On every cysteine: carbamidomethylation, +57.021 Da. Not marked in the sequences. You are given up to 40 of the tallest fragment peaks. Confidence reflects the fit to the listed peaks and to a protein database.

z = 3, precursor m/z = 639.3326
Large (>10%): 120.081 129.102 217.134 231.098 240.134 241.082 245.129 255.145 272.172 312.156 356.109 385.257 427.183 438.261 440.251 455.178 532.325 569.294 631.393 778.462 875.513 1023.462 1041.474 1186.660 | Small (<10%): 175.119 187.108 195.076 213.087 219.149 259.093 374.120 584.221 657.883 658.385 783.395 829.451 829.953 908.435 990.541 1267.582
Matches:
- EEDVEKPVDPFVFLPR: 99%
Theoretical neutral mass: 1914.9727 Da
Mass error: +1.7 ppm
Matched intensity: 87%
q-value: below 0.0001
Assigned peaks: 532.33 = y4+, 631.39 = y5+, 875.51 = y7+, 1023.46 = b9-H2O+, 778.46 = y6+, 1186.66 = y10+, 385.26 = y3+, 272.17 = y2+, 217.13 = internal PF-CO, 255.15 = y2-NH3+, 120.08 = imm. F, 356.11 = b3-H2O+, 231.10 = a2+, 241.08 = b2-H2O+, 455.18 = b4-H2O+, 312.16 = internal PVD, 440.25 = internal KPVD, 438.26 = y7++, 1041.47 = b9+, 245.13 = internal PF, 829.95 = y14++ M+1, 1267.58 = b11-H2O+, 990.54 = y8+, 584.22 = b5-H2O+, 213.09 = internal DP, 908.44 = b8-H2O+, 259.09 = b2+, 829.45 = y14++, 658.39 = y11++ M+1, 657.88 = y11++, 175.12 = y1+, 374.12 = b3+

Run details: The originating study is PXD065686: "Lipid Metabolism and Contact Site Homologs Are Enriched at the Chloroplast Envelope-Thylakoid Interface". The sample comes from Lathyrus oleraceus. Conditions of this sample: material: chloroplast membrane fraction; extract: sucrose gradient membrane fraction, in-gel tryptic digest. Proteins were subjected to digestion with trypsin. Which instrument? Orbitrap Eclipse.